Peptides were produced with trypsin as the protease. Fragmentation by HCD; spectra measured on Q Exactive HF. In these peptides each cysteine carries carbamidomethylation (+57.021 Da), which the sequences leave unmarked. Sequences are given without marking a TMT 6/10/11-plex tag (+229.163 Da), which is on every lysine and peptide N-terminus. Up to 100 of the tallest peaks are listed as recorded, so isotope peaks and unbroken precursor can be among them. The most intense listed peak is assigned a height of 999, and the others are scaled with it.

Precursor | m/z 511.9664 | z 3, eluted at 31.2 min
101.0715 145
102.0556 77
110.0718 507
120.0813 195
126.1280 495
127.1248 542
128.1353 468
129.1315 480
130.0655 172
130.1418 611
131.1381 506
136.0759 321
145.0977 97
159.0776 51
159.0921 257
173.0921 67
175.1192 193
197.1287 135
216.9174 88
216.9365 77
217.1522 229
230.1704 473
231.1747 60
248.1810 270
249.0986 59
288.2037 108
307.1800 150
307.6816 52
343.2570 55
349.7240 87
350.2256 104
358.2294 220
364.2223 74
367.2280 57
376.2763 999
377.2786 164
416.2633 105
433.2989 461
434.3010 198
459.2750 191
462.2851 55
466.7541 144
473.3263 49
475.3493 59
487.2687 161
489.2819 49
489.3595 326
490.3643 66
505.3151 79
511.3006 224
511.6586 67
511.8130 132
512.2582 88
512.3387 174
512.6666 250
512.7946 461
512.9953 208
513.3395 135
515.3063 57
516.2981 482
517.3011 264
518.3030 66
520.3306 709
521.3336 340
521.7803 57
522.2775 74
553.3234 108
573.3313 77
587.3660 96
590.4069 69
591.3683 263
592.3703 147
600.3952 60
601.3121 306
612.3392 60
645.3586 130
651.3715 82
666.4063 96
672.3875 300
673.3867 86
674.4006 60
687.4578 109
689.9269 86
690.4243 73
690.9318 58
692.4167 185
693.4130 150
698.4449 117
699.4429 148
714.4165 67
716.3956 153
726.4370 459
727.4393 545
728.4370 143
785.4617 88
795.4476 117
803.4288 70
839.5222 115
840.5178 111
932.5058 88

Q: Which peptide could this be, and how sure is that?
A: {"QTWASNQLK": 0.99}

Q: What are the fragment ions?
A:
m/z 101.0715: Imm-Q
m/z 126.1280: reporter ion
m/z 127.1248: reporter ion
m/z 128.1353: reporter ion
m/z 129.1315: reporter ion
m/z 130.1418: reporter ion
m/z 131.1381: reporter ion
m/z 159.0921: Imm-W
m/z 230.1704: cleaved tag
m/z 231.1747: cleaved tag isotope
m/z 358.2294: b1
m/z 376.2763: y1
m/z 377.2786: y1 isotope
m/z 459.2750: b2
m/z 489.3595: y2
m/z 490.3643: y2 isotope
m/z 600.3952: y3-NH3
m/z 645.3586: b3
m/z 716.3956: b4
m/z 803.4288: b5
Likely co-fragmented peptide: QENLSWQHELHQLR (4+, m/z 512.52): y1 175.1192, y2 288.2037, y3 416.2633, b2 487.2687, y4 553.3234, b3 601.3121, y5 666.4063, y6 795.4476, y7 932.5058